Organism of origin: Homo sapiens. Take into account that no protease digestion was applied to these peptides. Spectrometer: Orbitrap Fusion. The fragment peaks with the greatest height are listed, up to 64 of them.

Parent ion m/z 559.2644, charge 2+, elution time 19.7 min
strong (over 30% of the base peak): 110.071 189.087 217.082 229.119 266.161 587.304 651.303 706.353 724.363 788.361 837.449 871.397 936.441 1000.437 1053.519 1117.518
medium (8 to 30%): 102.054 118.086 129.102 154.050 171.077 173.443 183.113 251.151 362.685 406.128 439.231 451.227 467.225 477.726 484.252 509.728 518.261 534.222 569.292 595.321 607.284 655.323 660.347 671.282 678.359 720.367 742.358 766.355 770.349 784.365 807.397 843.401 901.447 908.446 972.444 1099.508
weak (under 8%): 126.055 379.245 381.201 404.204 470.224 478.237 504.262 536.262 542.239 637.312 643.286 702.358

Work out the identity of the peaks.
mz,ion
118.086,y1 +V
651.303,y5
788.361,y6 +H
901.447,y7 +I
451.227,y7²⁺
217.082,b2 +SE
467.225,b4 +IH
595.321,b5 +K
742.358,b6 +M(ox)
871.397,b7 +E
1000.437,b8 +E
229.119,y2-H2O
587.304,y5-CH4SO
724.363,y6-CH4SO
770.349,y6-H2O
837.449,y7-CH4SO
678.359,b6-CH4SO
807.397,b7-CH4SO
936.441,b8-CH4SO
189.087,a2
439.231,a4
843.401,a7
972.444,a8
1117.518,parent
251.151,int IH
266.161,int HK
379.245,int IHK
406.128,int M(ox)EE
534.222,int KM(ox)EE
542.239,int HKM(ox)E
102.054,immonium E
110.071,immonium H

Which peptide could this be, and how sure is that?
SEIHKM(ox)EEV (confident)

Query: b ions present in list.
b2, b4, b5, b6, b7 and b8.

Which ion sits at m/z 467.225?
At m/z 467.225 the ion is b4, which denotes the first 4 residues (SEIH), charge 1+.